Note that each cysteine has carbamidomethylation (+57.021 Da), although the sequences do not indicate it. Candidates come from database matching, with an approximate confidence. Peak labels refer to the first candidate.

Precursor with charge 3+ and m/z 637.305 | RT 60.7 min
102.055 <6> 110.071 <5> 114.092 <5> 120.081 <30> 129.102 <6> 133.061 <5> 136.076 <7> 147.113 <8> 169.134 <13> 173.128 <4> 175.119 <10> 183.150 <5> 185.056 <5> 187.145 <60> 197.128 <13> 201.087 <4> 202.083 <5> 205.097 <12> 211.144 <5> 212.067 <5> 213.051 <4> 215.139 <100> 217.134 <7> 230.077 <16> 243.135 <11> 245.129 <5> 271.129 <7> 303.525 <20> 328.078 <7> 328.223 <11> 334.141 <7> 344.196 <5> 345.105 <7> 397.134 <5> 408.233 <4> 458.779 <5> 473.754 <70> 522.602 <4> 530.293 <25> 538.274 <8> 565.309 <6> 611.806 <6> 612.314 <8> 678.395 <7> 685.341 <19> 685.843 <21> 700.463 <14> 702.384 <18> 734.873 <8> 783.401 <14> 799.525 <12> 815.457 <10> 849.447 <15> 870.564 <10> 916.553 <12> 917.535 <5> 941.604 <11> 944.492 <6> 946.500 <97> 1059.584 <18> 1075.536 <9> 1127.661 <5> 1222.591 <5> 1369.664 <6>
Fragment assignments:
ion	m/z
imm(E)	102.055
imm(H)	110.071
imm(F)	120.081
imm(Y)	136.076
y1	175.119
a2	202.083
b2-H2O	212.067
b2-NH3	213.051
b2	230.077
b3-NH3	328.078
int PVF	344.196
b3	345.105
y6²⁺	408.233
y12³⁺	522.602
y8²⁺	538.274
y4	565.309
y9²⁺	611.806
y9²⁺ isotope	612.314
y5	678.395
y10²⁺	685.341
y10²⁺ isotope	685.843
y11²⁺	734.873
y12²⁺	783.401
y6	815.457
y7	944.492
y8	1075.536
y9	1222.591
y10	1369.664
Sequence: DNDPVFFMEHLNLYR
Estimated probability: 99%
Share of listed intensity explained: 28%
Bond coverage: 11 of 14
Observed mass: 1908.893 Da
Stretches of unproven order: D1-N2, N12-Y14
Likely co-fragmented peptide: FGEAAVLDIIVK, charge 2, m/z 637.88; its peaks: y1 147.113, b2 205.097, b3 334.141, y6 700.463, y7 799.525, y8 870.564, y9 941.604, y11 1127.661

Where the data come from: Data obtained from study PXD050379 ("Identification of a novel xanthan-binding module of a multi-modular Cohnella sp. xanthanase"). The sample originates from Cohnella sp. Sample details: strain: 56 VKM B-36720; genome: JAZDQE000000000; material: culture supernatant (secretome); extract: in-gel tryptic digest. The sample was digested using trypsin. Acquisition: HCD on Q Exactive HF.